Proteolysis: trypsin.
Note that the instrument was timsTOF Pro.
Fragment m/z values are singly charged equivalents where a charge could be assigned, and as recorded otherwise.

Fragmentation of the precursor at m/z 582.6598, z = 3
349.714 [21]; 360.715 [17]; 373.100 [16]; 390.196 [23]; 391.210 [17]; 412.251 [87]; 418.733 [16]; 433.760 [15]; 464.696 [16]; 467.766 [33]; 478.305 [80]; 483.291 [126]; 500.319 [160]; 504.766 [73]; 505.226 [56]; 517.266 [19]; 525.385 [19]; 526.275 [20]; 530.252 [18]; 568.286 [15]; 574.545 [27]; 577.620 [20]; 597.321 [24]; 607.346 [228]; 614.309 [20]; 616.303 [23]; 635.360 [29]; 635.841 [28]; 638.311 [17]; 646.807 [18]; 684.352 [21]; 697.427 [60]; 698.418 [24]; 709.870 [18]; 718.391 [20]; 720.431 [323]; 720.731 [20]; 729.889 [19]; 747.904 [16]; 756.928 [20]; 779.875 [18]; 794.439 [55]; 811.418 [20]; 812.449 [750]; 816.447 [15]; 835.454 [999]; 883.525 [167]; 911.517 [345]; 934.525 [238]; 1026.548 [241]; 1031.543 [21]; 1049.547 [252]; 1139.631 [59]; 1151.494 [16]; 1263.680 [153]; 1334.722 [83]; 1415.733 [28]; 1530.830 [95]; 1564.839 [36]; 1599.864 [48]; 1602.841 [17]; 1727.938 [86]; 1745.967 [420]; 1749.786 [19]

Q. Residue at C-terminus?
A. Lysine, symbol K.

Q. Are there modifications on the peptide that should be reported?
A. Yes, the peptide has hydroxyisobutyrylation on K6.

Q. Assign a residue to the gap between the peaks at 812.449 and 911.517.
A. A difference of 99.068 is observed; it matches valine (V), residue mass 99.068.

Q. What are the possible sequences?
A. KSPVAK(hib)DVDLEFLAK
Chance of being right: 90%
Runners-up: nothing close

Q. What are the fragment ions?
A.
835.454,y7
812.449,b7
1745.967,parent
911.517,b8
720.431,y6
1049.547,y9
1026.548,b9
934.525,y8
607.346,y5
883.525,a8
1263.680,y10
483.291,b5
1530.830,y13
412.251,b4
1334.722,y11
478.305,y4
504.766,b9-H2O²⁺
697.427,b6
1139.631,b10
505.226,internal DLEF
794.439,b7-H2O
1599.864,b14
467.766,y8²⁺
1415.733,b12
597.321,internal PVAK(hib)D
1031.543,y9-H2O
756.928,y13-H2O²⁺
360.715,y6²⁺

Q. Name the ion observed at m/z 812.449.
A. Peak m/z 812.449 -> b7: the first 7 residues (KSPVAKD), charge 1+.

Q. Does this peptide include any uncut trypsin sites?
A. Yes; the enzyme missed 1, after K1.